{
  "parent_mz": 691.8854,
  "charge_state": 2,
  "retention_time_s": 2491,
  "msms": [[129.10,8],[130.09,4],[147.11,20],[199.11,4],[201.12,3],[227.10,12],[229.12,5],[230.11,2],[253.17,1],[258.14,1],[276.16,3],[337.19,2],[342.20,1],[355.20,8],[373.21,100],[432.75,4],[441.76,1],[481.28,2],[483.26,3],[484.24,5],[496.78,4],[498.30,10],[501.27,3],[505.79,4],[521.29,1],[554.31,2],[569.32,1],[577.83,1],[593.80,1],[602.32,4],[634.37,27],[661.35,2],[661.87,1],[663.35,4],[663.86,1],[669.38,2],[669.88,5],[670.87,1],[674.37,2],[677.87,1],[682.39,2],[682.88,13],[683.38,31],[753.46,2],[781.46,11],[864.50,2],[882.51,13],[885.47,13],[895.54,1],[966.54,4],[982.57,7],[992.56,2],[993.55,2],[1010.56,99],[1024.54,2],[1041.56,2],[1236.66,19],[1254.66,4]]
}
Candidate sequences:
#1 DLIRPSVTQPEK - very high, 99%
Calculated monoisotopic mass: 1381.7565 Da; Bonds covered: 10 of 11; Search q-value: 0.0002; Source protein: Pre-mRNA-splicing factor cdc5 (cdc5, P39964); Residues: 534-545; Precursor neutral mass: 1381.756 Da
Annotated peaks: y1-H2O (129.10) | y1-NH3 (130.09) | y1 (147.11) | internal PE-CO (199.11) | a2 (201.12) | internal PE (227.10) | b2 (229.12) | internal TQ (230.11) | y2-H2O (258.14) | y2 (276.16) | b3 (342.20) | y3-H2O (355.20) | y3 (373.21) | b8-H2O++ (432.75) | b8++ (441.76) | b4-NH3 (481.28) | y4-H2O (483.26) | y4-NH3 (484.24) | b9-H2O++ (496.78) | b4 (498.30) | y4 (501.27) | b9++ (505.79) | y9++ (521.29) | b10++ (554.31) | y10-NH3++ (569.32) | y10++ (577.83) | y5 (602.32) | y11++ (634.37) | b6 (682.39) | precursor-H2O++ (682.88) | precursor-NH3++ (683.38) | a7 (753.46) | b7 (781.46) | b8-H2O (864.50) | b8 (882.51) | y8 (885.47) | a9 (982.57) | b9-H2O (992.56) | b9 (1010.56) | y9-NH3 (1024.54) | y9 (1041.56) | b11 (1236.66)

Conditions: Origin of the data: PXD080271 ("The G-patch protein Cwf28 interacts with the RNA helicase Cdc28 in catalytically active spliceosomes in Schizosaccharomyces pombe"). The sample was taken from Schizosaccharomyces pombe. Conditions of this sample: strain: h- cwf28-TAP::KanMX4; genotype: Cwf28 C-terminally TAP-tagged; material: tandem affinity purification eluate from cells; treatment: bait: Cwf28-TAP; medium: YE + 5S, 32 °C; extract: tandem affinity purification, tryptic digest. Proteolysis was carried out with trypsin. Acquired on LTQ Orbitrap Elite with HCD.